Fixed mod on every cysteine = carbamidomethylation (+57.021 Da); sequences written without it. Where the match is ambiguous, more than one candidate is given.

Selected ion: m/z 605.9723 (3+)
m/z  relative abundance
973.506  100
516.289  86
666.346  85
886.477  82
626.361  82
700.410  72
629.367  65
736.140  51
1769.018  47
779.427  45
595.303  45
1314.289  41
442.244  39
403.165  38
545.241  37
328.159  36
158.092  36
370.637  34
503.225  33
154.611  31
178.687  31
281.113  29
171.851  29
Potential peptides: {"AAMEAAGQISGEALNNIR": "90%"}
Molecular formula: C74H126N24O27S
Calculated monoisotopic mass: 1814.8945 Da
Precursor error: +0.3 ppm
Bond coverage: 7 of 17
From protein: Bile salt export pump (ABCB11, A0A671Y7U9)
Position in protein: 963-980
Measured neutral mass: 1814.895 Da
Residues whose order the peaks leave open: A1-E4, G7-I9, G11-E12, N15-R18
Peak identities: [(158.092, "y1-17"), (328.159, "internal AAGQ"), (403.165, "b4"), (516.289, "y4"), (545.241, "b6"), (629.367, "y5"), (700.410, "y6"), (886.477, "y8"), (973.506, "y9")]

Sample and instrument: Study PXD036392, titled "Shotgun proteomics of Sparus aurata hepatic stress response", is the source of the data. The biological source of the sample is Sparus aurata. Proteolytic enzyme: trypsin. Tandem mass spectra were obtained on Q Exactive.